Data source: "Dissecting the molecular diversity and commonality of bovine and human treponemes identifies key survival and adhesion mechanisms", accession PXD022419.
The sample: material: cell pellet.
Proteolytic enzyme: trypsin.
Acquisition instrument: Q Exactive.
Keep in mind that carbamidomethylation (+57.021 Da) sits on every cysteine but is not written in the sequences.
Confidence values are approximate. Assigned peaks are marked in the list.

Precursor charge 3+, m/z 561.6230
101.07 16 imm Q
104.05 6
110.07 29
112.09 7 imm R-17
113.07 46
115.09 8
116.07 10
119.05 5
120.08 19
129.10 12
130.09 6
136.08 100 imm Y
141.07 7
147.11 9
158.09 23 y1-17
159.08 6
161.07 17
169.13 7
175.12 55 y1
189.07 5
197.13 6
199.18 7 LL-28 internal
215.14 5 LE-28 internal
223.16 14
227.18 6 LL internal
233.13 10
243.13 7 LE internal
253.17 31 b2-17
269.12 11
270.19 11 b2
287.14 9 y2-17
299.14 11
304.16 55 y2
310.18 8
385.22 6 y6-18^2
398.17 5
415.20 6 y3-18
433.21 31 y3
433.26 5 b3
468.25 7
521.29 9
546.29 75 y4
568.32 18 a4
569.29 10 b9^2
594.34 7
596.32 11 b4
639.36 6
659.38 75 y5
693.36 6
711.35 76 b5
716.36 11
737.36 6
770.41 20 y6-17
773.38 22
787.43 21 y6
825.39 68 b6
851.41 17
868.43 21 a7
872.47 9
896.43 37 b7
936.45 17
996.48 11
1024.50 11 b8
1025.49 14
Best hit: LRYYDNAQLLEER
Confidence in the match: very high, 99%
Other possibilities: none in contention
Molecular formula: C74H115N21O24 | Matched intensity: 67% | Bond coverage: 11 of 12 | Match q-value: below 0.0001 | Source protein: Cytoplasmic filament protein A (HMPREF9195_01618, A0AA87TEN0) | Order not shown by the fragments: L1-R2